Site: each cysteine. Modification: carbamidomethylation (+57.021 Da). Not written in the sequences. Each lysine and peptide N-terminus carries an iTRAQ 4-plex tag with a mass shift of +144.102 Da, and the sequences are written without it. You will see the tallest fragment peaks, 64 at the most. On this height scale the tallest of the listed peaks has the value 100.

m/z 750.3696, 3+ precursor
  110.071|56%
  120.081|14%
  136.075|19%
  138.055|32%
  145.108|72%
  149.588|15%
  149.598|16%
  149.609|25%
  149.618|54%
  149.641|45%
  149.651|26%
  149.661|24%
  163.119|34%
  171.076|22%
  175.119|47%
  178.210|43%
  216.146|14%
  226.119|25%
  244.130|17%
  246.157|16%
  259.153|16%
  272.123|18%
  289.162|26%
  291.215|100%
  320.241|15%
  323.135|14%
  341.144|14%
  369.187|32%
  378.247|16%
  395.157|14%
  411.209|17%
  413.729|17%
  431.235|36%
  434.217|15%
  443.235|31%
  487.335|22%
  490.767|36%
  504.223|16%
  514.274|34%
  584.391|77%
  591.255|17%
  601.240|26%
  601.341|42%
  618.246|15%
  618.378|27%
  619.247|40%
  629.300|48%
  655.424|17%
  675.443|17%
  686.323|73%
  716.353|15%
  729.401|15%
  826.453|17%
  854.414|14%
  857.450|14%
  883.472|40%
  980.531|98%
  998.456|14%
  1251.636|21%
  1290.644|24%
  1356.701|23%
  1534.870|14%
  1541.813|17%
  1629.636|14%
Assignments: 175.119: y1+ +R, 431.235: y4+ +AGQ, 601.341: y6+ +GI, 729.401: y7+ +Q, 826.453: y8+ +P, 413.729: y8++, 883.472: y9+ +G, 980.531: y10+ +P, 490.767: y10++, 1251.636: y13+ +P(+15.99)GT, 289.162: b2+ +GS, 443.235: b4+ +PG, 514.274: b5+ +A, 629.300: b6+ +D, 686.323: b7+ +G, 854.414: b9+ +PA, 998.456: b11+ +GS, 226.119: internal-PGA, 272.123: internal-P(+15.99)GT, 341.144: internal-PGAD, 145.108: tag ion
First choice: GSPGADGPAGSP(+15.99)GTPGPQGIAGQR, medium, 70%
Neutral mass: 2248.087 Da

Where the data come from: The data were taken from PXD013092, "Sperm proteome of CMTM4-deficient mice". Species sampled: Mus musculus. The sample: material: sperm; itraq mix: Cmtm4 knockout and wild type. enzyme=trypsin. The instrument used was Q Exactive.